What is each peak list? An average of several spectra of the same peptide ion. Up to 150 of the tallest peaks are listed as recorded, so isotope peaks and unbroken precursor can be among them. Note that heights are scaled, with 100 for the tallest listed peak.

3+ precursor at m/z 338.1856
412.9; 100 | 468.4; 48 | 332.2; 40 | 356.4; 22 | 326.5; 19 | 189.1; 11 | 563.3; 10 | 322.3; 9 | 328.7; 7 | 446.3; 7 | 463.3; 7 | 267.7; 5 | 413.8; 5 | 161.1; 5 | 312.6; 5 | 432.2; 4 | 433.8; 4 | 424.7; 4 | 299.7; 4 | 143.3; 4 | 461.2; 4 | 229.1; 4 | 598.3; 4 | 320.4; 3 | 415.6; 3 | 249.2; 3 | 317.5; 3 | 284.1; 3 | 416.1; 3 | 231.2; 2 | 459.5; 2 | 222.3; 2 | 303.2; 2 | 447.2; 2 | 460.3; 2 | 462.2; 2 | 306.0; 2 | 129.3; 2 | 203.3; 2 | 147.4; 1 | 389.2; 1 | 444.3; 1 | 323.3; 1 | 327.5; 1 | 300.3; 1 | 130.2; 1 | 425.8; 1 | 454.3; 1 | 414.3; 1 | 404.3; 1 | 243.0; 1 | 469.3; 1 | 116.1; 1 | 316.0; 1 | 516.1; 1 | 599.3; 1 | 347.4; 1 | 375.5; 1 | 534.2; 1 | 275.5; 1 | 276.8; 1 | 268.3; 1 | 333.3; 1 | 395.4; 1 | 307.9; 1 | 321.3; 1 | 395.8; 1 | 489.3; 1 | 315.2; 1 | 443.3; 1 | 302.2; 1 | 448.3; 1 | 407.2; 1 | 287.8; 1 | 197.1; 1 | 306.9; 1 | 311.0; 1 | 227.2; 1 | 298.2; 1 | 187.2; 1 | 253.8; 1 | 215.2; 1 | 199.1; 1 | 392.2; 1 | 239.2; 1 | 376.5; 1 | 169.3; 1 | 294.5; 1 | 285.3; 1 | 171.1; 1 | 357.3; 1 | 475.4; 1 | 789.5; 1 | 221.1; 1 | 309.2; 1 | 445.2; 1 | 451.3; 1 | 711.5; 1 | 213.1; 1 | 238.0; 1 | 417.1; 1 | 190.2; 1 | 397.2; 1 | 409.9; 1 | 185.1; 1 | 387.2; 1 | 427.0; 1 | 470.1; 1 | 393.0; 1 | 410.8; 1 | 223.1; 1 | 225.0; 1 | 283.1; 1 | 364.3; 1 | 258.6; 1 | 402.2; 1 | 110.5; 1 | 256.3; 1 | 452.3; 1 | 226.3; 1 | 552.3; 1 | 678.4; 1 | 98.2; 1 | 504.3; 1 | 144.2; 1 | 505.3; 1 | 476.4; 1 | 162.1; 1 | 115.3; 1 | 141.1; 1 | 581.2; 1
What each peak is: y4 (461.2); y4^2+ (231.2); y5 +H (598.3); y5^2+ (299.7); y6^2+ +I (356.4); y7^2+ +L (412.9); y8^2+ +T (463.3); b2 +ST (189.1); b8^2+ (433.8); b3-H2O (284.1); b5-H2O^2+ (267.7); a2 (161.1); precursor-H2O^3+ (332.2); y4 13C (462.2); y5 13C (599.3)
Proposed peptides: {"STLIHQGEK": "99%"}
Molecular formula: C43H73N13O15
Share of listed intensity explained: 48%
Organism: Escherichia coli
Order not fixed by the main ion series: Q6-E8

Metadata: Sample origin: Escherichia coli. Frag. method: CID. MS2 resolution: low (0.5 m/z tolerance).